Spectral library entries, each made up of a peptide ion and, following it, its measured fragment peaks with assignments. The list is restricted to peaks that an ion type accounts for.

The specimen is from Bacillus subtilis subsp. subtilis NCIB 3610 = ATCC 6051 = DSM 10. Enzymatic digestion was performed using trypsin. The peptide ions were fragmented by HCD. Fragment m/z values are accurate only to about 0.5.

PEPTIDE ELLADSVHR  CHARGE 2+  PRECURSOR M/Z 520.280
<pre>
215.16 79% a2
225.17 13% b2-H2O
243.15 48% b2
295.17 7% y2-NH3
312.15 16% y2
338.19 20% b3-H2O
342.81 15% y6^2
356.13 8% b3
399.36 24% y7^2
409.22 4% b4-H2O
411.23 10% y3
446.89 8% y8-H2O^2
481.20 3% y4-NH3
498.25 51% y4
499.29 11% y4 isotope
511.48 30% parent-H2O^2
595.25 5% y5-H2O
613.20 63% y5
614.18 13% y5 isotope
666.26 4% y6-H2O
684.28 100% y6
685.30 22% y6 isotope
780.35 6% y7-NH3
797.33 68% y7
798.39 16% y7 isotope
</pre>
How sure: high

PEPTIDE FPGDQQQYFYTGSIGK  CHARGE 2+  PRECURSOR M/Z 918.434
<pre>
204.20 100% y2
217.20 26% a2
302.16 24% b3
317.34 51% y3
386.23 18% y4-H2O
404.17 34% y4
417.32 42% b4
461.21 44% y5
544.23 18% y6-H2O
562.19 66% y6
563.21 26% y6 isotope
655.18 19% b6-H2O
725.26 36% y7
801.29 26% b7
845.02 33% y15^2
872.33 34% y8
873.43 18% y8 isotope
964.55 17% b8
</pre>
How sure: high

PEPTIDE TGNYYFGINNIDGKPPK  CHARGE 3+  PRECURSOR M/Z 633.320
<pre>
226.13 6% y2-H2O
244.21 26% y2
273.09 21% b3
323.19 11% y3-H2O
341.19 100% y3
408.16 9% a4
436.08 7% b4
469.24 4% y4
526.28 13% y5
577.09 11% y11^2
582.13 5% b5-NH3
641.26 28% y6
650.69 18% y12^2
732.07 10% y13^2
754.37 7% y7
868.42 5% y8
899.12 4% y16^2
982.49 9% y9
983.47 6% y9 isotope
1152.54 4% y11
</pre>
How sure: high

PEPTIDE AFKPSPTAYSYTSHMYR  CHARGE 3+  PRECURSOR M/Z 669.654
<pre>
235.10 11% y3^2
338.16 21% y2
365.13 12% b7^2
469.18 25% y3
470.27 11% y3 isotope
479.35 10% y7^2
693.22 37% y5
694.24 20% y5 isotope
739.21 100% y12^2
794.27 45% y6
795.23 25% y6 isotope
831.25 41% y14^2
895.30 14% y15^2
957.37 31% y7
958.37 21% y7 isotope
1044.37 56% y8
</pre>
How sure: high

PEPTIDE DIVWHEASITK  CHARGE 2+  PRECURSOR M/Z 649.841
<pre>
201.15 100% a2
229.19 82% b2
248.12 41% y2
260.03 35% y5^2
328.17 33% b3
393.48 36% y7^2
448.26 15% y4
486.25 28% a4 or y8^2
519.32 22% y5
640.78 11% parent-H2O^2
785.28 53% y7
786.27 19% y7 isotope
971.34 41% y8
972.23 19% y8 isotope
1070.56 19% y9
</pre>
How sure: high